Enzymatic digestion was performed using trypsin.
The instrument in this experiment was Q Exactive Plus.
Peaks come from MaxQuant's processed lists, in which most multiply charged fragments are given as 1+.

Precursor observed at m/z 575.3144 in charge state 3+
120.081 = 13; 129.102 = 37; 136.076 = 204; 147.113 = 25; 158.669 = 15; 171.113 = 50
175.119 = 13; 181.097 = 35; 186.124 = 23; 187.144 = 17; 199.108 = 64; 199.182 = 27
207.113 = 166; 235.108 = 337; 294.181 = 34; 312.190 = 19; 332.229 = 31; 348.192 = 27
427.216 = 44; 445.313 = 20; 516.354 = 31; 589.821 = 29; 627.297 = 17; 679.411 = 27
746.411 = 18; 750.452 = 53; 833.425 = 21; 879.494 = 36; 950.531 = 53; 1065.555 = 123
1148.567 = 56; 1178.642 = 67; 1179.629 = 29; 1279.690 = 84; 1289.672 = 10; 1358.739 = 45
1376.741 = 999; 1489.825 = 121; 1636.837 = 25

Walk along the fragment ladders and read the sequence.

Taking the precursor at m/z 575.3144 with its charge of 3+, we get a neutral mass of 1722.921 Da.

y-ion series, C-terminus onward, starting at 19.018 (water plus a proton):
y1 147.113: +128.095 = K
y3 332.229: +185.116 = a gap (could be G + K, in either order)
y4 445.313: +113.084 = L/I
y5 516.354: +71.041 = A
y6 679.411: +163.057 = Y
y7 750.452: +71.041 = A
y8 879.494: +129.042 = E
y9 950.531: +71.037 = A
y10 1065.555: +115.024 = D
y11 1178.642: +113.087 = L/I
y12 1279.690: +101.048 = T
y13 1376.741: +97.051 = P
y14 1489.825: +113.084 = L/I
Gap from the last y ion to MH+: 234.10 = a gap (could be A + Y, or F + S, or H + P, in either order)

b-ion ladder, read starting at the N-terminus, from a single proton (1.007):
b2 235.108: +234.101 = a gap (could be A + Y, or F + S, or H + P, in either order)
b3 348.192: +113.084 = L/I

These singly charged ions give only part of the sequence: [234.101 Da]LPTLDAEAYAL[185.116 Da]K. L is written for L/I.

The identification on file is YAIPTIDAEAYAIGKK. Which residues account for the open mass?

The gap of 234.101 is YA, calculated 234.100.
The gap of 185.116 is GK, calculated 185.116.
The peptide's calculated mass is 1722.919 Da.

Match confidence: 99%
Fragment assignments:
1376.74	y13
235.11	b2
136.08	immonium Y
207.11	a2
1065.56	y10
1489.83	y14
1279.69	y12
1178.64	y11
199.11	internal-PT
750.45	y7
950.53	y9
171.11	internal-IG
1358.74	y13-H2O
427.22	internal-PTID
129.10	y1-H2O
879.49	y8
181.10	internal-PT-H2O
294.18	internal-IPT-H2O
516.35	y5
332.23	y3
589.82	y11²⁺
679.41	y6
348.19	b3
147.11	y1
186.12	internal-GK
445.31	y4
312.19	internal-IPT
627.30	internal-PTIDAE